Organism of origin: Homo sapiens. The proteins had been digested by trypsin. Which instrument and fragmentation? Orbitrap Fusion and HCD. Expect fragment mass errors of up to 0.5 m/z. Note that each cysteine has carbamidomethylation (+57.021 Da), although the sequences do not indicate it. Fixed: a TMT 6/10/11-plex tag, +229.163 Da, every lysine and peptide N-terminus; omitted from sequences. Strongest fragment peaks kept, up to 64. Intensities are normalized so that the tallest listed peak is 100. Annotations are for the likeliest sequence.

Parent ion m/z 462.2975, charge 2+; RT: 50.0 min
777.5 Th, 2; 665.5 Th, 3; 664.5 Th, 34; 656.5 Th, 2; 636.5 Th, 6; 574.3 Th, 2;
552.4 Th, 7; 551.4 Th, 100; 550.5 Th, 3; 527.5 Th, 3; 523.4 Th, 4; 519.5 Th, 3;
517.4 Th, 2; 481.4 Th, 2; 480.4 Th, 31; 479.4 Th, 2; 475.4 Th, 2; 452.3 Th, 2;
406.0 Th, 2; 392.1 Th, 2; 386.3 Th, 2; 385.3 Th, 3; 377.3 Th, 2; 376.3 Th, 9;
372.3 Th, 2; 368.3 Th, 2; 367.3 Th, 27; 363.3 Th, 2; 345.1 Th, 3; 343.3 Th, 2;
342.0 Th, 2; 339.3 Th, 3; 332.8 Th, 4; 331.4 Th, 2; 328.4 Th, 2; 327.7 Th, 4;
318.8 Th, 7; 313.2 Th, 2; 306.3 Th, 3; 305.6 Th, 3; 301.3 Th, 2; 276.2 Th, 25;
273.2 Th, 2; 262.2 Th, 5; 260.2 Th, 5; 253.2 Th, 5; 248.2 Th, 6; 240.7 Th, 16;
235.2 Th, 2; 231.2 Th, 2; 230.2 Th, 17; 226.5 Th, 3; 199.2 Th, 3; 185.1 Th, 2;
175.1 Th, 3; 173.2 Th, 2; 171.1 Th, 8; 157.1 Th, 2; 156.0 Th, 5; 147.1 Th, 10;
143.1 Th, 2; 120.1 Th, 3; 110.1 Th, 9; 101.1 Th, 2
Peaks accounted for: 147.1 y2 | 260.2 y3 | 367.3 b1 | 480.4 b2 | 551.4 b3 | 664.5 b4 | 777.5 b5 | 339.3 a1 | 452.3 a2 | 523.4 a3 | 636.5 a4 | 110.1 imm. H | 368.3 b1 isotope | 481.4 b2 isotope | 552.4 b3 isotope | 665.5 b4 isotope
Candidates, best first:
1. HLAILGA: 90%
Mods: only the fixed ones
Mass error: +0.2 ppm
Intensity explained: 56%
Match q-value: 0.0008
Organism: Homo sapiens
Measured neutral mass: 922.580 Da
Termini: one end was not made by the enzyme